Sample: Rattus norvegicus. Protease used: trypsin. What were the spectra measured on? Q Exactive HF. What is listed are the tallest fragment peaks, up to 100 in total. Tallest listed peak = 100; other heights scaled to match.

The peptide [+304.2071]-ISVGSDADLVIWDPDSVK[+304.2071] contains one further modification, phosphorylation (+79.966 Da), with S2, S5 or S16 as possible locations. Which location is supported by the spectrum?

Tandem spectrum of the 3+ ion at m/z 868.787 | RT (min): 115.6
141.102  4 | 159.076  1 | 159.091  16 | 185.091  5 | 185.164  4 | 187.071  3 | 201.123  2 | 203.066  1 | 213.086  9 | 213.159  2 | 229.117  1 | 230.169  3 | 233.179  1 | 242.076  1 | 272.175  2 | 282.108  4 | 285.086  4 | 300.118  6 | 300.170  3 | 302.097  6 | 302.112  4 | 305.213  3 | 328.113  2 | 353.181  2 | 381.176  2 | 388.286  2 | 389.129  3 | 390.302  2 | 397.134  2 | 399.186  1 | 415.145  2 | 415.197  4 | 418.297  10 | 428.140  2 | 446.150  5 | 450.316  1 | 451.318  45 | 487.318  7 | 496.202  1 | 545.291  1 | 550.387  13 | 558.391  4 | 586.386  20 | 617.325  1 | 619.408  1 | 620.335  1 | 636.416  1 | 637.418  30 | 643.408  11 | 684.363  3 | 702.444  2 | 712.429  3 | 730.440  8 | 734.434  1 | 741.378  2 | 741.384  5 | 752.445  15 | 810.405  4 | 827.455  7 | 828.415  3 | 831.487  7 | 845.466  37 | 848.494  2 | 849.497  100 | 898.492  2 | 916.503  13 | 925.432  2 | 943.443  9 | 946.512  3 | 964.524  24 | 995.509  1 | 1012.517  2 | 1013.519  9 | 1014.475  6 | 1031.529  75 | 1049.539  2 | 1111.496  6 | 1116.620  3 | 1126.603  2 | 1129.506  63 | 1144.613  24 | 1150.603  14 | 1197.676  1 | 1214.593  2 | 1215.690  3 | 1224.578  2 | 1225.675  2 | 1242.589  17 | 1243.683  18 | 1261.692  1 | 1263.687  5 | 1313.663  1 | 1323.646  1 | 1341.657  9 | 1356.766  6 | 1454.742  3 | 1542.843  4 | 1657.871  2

The peptide is [+304.2071]-IS[+79.9663]VGSDADLVIWDPDSVK[+304.2071], with the modification on S2. Modification at S2 explains b3 at 684.363 and b4 at 741.384; modification at S5 does not. A fit to y3 at 637.418, y5 at 849.497 and b8 at 1129.506 is obtained with S2 and not with S16.

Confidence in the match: almost certain
Fragment annotation:
451.32  y1
550.39  y2
637.42  y3
752.45  y4
849.50  y5
964.52  y6
1150.60  y7
1263.69  y8
418.30  b1
684.36  b3
741.38  b4
828.42  b5
943.44  b6
1014.48  b7
1129.51  b8
1242.59  b9
1341.66  b10
1454.74  b11
619.41  y3-18
734.43  y4-18
831.49  y5-18
946.51  y6-18
487.32  b2-98
586.39  b3-98
643.41  b4-98
730.44  b5-98
810.41  b5-18
845.47  b6-98
925.43  b6-18
916.50  b7-98
1031.53  b8-98
1111.50  b8-18
1144.61  b9-98
1224.58  b9-18
1243.68  b10-98
1323.65  b10-18
1356.77  b11-98
1542.84  b12-98
1657.87  b13-98
390.30  a1
1214.59  a9
1313.66  a10
159.08  internal DA-28
185.09  internal DP-28
185.16  internal LV-28
187.07  internal DA
201.12  internal DL-28
203.07  internal SD
213.09  internal DP
213.16  internal LV
229.12  internal DL
272.18  internal IW-28
282.11  internal PDS-18
300.12  internal PDS
300.17  internal IW
302.10  internal DAD
302.11  internal WD
328.11  internal DPD
389.13  internal SDAD
399.19  internal PDSV
415.15  internal DPDS
415.20  internal IWD
159.09  W immonium
305.21  intact tag